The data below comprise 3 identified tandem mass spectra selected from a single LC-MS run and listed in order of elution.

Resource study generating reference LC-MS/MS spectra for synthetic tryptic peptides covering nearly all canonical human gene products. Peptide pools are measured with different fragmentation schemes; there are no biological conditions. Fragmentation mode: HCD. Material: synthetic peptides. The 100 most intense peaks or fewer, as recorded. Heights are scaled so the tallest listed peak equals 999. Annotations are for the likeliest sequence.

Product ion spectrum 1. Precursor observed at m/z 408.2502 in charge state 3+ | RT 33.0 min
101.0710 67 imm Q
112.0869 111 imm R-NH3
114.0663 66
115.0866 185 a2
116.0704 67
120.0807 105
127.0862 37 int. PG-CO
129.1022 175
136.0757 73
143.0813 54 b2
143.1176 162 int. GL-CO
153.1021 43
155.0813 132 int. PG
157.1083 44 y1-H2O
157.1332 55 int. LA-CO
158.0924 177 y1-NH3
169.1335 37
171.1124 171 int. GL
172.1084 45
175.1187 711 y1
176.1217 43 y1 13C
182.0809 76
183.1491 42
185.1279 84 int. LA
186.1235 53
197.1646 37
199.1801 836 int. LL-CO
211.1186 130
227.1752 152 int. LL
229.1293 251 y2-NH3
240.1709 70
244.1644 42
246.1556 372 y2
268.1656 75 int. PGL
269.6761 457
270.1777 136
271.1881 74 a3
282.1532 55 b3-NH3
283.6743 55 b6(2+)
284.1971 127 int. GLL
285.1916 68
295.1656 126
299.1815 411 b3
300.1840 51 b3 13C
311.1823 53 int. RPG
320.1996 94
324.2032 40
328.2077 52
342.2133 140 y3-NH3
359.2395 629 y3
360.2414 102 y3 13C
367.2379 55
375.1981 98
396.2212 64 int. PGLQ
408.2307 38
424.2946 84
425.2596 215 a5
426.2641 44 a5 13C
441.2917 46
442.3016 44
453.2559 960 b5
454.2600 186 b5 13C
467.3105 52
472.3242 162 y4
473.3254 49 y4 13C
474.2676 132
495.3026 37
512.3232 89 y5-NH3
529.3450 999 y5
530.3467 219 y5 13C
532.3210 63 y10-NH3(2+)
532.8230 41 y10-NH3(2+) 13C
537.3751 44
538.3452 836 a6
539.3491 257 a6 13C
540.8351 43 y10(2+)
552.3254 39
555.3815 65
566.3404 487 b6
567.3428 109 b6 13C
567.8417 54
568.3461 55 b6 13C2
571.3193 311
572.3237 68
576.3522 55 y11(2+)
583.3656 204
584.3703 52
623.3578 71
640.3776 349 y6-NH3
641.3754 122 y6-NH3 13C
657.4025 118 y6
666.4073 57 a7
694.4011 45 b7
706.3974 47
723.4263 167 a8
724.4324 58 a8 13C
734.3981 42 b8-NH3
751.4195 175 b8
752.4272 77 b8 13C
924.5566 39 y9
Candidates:
#1 AARPGLQGLLAR (prob. 0.99)
Modified residues: none; Chemical formula: C53H95N19O14; Matched intensity: 76%; Bonds covered: 10 of 11

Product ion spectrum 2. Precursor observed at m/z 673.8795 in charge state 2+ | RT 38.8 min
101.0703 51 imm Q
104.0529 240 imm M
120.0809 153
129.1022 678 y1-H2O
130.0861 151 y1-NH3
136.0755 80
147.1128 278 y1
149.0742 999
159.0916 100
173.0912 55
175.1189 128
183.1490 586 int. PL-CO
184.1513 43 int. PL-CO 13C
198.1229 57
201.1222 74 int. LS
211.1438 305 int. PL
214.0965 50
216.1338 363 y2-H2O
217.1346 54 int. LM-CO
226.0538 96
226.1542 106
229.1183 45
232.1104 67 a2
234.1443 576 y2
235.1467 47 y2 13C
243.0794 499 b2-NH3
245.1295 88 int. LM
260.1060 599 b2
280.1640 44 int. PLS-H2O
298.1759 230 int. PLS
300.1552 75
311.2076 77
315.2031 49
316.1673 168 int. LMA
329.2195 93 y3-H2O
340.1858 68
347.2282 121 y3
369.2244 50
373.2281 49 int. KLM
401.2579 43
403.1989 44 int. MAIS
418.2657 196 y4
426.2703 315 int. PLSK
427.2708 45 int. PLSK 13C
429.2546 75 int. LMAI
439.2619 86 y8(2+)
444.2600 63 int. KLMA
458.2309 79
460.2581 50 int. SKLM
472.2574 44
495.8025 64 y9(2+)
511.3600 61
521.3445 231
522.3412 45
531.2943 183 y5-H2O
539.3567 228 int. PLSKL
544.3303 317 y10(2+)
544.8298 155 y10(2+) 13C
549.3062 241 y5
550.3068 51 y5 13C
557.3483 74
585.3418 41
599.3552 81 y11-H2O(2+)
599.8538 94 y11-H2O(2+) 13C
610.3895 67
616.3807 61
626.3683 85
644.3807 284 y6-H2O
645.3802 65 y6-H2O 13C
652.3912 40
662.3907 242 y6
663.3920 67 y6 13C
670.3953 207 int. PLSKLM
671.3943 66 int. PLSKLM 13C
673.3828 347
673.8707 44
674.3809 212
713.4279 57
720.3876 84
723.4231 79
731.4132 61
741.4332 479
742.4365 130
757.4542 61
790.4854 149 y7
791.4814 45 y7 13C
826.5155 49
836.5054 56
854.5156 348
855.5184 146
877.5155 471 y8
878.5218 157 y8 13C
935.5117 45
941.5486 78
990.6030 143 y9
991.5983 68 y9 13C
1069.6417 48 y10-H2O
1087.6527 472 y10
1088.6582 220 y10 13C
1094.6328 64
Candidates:
#1 MQPLSKLMAISK (prob. 0.99)
Modified residues: none; Chemical formula: C59H107N15O16S2; Matched intensity: 66%; Bonds covered: 10 of 11

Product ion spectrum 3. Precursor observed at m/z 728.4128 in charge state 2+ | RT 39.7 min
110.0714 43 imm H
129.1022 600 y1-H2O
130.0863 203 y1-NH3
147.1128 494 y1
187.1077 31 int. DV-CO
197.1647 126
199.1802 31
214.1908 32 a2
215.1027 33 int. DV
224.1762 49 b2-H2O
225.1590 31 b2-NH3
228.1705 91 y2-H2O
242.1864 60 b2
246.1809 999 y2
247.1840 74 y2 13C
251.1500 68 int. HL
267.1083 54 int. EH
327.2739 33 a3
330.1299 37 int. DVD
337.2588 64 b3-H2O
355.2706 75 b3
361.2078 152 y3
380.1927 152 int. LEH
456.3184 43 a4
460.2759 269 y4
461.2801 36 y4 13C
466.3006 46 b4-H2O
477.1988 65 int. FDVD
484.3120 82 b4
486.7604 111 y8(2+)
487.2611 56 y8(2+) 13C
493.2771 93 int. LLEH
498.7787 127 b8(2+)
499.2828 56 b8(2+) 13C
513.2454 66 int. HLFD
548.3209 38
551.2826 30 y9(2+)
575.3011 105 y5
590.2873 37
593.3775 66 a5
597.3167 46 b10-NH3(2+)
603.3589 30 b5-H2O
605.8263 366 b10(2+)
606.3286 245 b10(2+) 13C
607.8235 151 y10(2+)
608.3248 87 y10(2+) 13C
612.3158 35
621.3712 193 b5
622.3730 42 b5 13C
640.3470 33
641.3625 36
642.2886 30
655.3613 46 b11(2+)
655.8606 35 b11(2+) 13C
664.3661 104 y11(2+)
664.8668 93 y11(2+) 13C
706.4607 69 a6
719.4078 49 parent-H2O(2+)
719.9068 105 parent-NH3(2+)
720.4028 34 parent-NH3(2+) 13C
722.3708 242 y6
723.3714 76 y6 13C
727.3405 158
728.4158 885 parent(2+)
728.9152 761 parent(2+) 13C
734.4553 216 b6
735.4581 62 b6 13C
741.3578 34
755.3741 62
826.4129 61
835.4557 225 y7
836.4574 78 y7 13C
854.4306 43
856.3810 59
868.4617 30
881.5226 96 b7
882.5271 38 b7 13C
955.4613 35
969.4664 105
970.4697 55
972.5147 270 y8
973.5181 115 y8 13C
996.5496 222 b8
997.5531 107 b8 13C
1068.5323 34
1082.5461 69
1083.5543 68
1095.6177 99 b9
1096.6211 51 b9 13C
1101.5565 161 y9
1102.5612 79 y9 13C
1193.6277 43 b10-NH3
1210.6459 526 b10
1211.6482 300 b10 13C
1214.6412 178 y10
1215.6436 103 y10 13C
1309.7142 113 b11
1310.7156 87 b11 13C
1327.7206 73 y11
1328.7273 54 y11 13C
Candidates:
#1 KLLEHLFDVDVK (prob. 0.99)
Modified residues: none; Chemical formula: C68H110N16O19; Matched intensity: 91%; Bonds covered: 11 of 11